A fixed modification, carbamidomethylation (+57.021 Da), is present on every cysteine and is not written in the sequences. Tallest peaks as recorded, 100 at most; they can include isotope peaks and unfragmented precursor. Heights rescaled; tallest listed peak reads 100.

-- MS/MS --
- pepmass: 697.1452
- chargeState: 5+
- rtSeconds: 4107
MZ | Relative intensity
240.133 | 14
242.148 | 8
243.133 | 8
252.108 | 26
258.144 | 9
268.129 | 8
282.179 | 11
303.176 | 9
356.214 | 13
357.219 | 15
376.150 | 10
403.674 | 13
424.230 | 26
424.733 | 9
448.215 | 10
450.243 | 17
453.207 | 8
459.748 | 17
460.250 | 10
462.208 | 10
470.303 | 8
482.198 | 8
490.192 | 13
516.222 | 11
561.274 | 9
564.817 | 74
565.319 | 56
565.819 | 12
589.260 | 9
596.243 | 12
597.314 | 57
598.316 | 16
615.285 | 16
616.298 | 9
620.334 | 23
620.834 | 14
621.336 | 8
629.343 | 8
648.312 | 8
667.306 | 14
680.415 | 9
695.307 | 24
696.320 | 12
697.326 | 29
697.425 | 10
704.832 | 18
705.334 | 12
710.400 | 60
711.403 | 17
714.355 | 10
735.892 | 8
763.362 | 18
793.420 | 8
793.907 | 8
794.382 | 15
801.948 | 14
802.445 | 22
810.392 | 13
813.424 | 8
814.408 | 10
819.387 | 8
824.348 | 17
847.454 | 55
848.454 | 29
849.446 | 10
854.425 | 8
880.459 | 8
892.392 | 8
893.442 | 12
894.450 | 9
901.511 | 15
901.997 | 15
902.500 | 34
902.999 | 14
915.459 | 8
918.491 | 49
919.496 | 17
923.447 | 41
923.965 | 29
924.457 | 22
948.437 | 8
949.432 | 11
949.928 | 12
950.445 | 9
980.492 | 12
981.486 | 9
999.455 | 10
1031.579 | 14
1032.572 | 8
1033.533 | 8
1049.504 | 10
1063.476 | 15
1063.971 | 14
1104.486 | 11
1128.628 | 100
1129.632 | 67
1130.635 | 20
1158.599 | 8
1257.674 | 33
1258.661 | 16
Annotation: 303.176 y2 +QR; 450.243 y3 +F; 597.314 y4 +F; 710.400 y5 +L; 847.454 y6 +H; 424.230 y6(2+); 918.491 y7 +A; 459.748 y7(2+); 1031.579 y8 +L; 1128.628 y9 +P; 564.817 y9(2+); 1257.674 y10 +E; 629.343 y10(2+); 735.892 y12(2+) +NV; 793.420 y13(2+) +D; 923.447 y15(2+) +PY; 980.492 y16(2+) +N; 824.348 b7; 462.208 b8(2+) +V; 561.274 b10(2+) +VV; 1063.476 b18(2+); 620.334 y10-H2O(2+); 403.674 b7-H2O(2+); 453.207 b8-H2O(2+); 1104.486 b19-NH3(2+); 252.108 int(HN); 282.179 int(PLA); 376.150 int(PYD); 482.198 int(TDQH); 490.192 int(NPYD); 516.222 int(TYHN); 589.260 int(PYDNV); 424.733 y6(2+) iso1; 460.250 y7(2+) iso1; 565.319 y9(2+) iso1; 565.819 y9(2+) iso2; 598.316 y4 iso1; 620.834 y10-H2O(2+) iso1; 621.336 y10-H2O(2+) iso2; 711.403 y5 iso1; 848.454 y6 iso1; 919.496 y7 iso1; 1063.971 b18(2+) iso1; 1129.632 y9 iso1; 1130.635 y9 iso2
Leading candidate: DLTDQHNVVVTYHNPYDNVEPLAHLFFQR, probability 99%
Modifications: none; Intensity explained: 61%; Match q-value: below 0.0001; Source protein: Isocitrate dehydrogenase [NAD(+)] 1, mitochondrial (IDH1, B7G620); Residues: 225-253; Taxon: Phaeodactylum tricornutum; Stretches of unproven order: D1-N7, T11-H13, P15-Y16, Q28-R29

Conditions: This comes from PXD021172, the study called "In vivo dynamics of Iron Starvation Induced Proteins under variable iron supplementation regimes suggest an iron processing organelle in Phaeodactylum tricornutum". Sample species: Phaeodactylum tricornutum. Conditions of this sample: material: cells. The protease used was trypsin. Acquired on Q Exactive Plus.